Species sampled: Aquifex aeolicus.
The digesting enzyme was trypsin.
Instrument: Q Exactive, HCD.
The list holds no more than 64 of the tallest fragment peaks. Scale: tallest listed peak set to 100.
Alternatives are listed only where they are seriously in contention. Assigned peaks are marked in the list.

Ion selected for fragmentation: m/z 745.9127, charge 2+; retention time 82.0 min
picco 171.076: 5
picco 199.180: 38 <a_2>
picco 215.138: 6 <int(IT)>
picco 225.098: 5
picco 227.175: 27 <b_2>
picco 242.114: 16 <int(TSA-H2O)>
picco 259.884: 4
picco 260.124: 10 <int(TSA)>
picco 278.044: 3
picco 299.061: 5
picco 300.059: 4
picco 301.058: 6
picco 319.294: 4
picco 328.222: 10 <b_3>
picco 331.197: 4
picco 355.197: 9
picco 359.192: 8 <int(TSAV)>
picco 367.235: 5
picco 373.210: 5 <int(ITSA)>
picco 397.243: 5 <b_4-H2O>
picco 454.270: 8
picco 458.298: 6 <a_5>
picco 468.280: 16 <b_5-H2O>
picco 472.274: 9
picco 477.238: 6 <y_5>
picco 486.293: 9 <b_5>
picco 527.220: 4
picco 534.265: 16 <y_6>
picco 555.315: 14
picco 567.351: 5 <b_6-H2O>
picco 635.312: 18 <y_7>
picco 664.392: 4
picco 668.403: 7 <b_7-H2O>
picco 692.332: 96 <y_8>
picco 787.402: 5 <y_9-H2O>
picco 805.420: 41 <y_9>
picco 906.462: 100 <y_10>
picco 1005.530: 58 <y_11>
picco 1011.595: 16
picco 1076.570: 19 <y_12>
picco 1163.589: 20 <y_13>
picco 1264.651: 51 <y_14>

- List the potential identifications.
  LITSAVTIGTGGTSGR
Reliability: confident, 99%
Runners-up: n/a

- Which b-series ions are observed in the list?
  b2, b3 and b5.